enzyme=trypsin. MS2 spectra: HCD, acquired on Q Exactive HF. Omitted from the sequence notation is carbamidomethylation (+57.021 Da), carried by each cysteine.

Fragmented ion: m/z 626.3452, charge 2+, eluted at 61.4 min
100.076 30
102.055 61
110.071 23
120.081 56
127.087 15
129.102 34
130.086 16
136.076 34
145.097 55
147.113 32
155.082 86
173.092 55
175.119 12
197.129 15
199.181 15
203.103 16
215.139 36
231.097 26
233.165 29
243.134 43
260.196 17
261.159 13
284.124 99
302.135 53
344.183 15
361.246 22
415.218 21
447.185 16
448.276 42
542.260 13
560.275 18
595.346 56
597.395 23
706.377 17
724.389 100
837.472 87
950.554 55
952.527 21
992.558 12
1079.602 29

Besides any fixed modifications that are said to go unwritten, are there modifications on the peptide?
No, there is none to report.

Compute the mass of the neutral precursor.
1250.676 Da, obtained as 2 × (m/z − 1.00728).

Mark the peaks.
147.113 y1 +K, 260.196 y2 +I, 361.246 y3 +T, 448.276 y4 +S, 595.346 y5 +F, 724.389 y6 +E, 837.472 y7 +I, 950.554 y8 +L, 1079.602 y9 +E, 173.092 b2 +AT, 302.135 b3 +E, 415.218 b4 +L, 129.102 y1-H2O, 130.086 y1-NH3, 706.377 y6-H2O, 155.082 b2-H2O, 284.124 b3-H2O, 145.097 a2, 197.129 internal-TI-H2O, 203.103 internal-TE-CO, 215.139 internal-TI, 231.097 internal-TE, 243.134 internal-EL, 344.183 internal-TEL, 102.055 E immonium, 120.081 F immonium

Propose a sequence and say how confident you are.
{"ATELIEFSTIK": "confident"}